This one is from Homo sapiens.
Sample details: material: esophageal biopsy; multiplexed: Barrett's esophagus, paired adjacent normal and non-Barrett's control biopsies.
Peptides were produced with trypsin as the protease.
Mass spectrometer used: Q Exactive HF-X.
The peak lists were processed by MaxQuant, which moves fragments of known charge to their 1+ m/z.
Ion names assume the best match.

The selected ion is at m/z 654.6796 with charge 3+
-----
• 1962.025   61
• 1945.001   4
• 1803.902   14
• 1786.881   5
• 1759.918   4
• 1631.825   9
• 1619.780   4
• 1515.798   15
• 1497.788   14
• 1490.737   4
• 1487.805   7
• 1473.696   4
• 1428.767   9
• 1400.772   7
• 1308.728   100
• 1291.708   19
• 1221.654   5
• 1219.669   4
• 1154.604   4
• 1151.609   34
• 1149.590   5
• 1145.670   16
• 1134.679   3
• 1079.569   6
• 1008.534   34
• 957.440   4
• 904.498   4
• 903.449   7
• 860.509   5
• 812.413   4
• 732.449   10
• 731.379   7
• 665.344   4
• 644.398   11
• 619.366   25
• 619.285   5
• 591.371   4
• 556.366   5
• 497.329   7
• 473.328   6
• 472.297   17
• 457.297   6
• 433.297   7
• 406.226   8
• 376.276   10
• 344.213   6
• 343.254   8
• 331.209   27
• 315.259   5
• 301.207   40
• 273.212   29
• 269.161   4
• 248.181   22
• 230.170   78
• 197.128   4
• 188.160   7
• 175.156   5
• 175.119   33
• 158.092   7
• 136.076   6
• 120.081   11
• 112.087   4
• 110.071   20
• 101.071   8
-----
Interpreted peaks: 175.12 (y1); 331.21 (y3); 731.38 (y6); 1490.74 (y12); 1619.78 (y13); 343.25 (b1); 472.30 (b2); 619.37 (b3); 732.45 (b4); 860.51 (b5); 1631.83 (b11); 158.09 (y1-NH3); 957.44 (y8-NH3); 1473.70 (y12-NH3); 315.26 (a1); 591.37 (a3); 1962.03 (precursor); 101.07 (immonium Q); 112.09 (immonium R-NH3); 120.08 (immonium F); 230.17 (cleaved tag)
Proposed peptide: [TMT6plex]-LEFIQQNEERDGVR [99%]
PTMs: a TMT 6/10/11-plex tag on the N-terminus
Elemental formula: C81[13C]4H137N24[15N]O28
Matched intensity: 38%
Termini: one end was not made by the enzyme
Order not fixed by the main ion series: Q6-E8, E9-D11, G12-V13